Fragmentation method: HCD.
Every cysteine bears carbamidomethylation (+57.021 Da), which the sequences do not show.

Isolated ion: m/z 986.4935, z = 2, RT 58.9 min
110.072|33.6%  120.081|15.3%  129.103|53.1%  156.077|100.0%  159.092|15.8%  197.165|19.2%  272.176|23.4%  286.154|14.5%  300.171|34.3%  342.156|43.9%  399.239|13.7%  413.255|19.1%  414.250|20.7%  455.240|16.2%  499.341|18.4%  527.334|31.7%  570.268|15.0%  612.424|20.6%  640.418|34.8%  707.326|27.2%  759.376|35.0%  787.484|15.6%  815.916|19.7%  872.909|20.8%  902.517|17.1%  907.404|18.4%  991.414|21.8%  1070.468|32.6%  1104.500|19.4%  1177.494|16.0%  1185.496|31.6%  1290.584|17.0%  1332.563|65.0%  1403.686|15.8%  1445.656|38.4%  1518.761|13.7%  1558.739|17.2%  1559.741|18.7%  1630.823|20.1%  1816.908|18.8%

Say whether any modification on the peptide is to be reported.
Nope.

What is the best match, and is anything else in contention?
KVWLLFDYAEHDLWH, probability 0.99

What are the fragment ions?
156.08 y(1), 342.16 y(2), 455.24 y(3), 570.27 y(4), 707.33 y(5), 907.40 y(7), 1070.47 y(8), 1185.50 y(9), 1332.56 y(10), 1445.66 y(11), 1558.74 y(12), 872.91 y(13)(2+), 414.25 b(3), 527.33 b(4), 640.42 b(5), 787.48 b(6), 902.52 b(7), 759.38 b(12)(2+), 1630.82 b(13), 815.92 b(13)(2+), 1816.91 b(14), 499.34 a(4), 612.42 a(5), 272.18 internal-WL-CO, 286.15 internal-VW, 300.17 internal-WL, 399.24 internal-VWL, 413.26 internal-WLL, 110.07 Imm-H, 120.08 Imm-F, 159.09 Imm-W, 1559.74 y(12)+i

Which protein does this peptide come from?
Cyclin-dependent kinase 8 (CDK8, P49336), residues 92 to 106 (shared; other genes: 1).

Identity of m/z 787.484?
The ion observed at m/z 787.484 is b(6). It represents the first 6 residues (KVWLLF), charge 1+.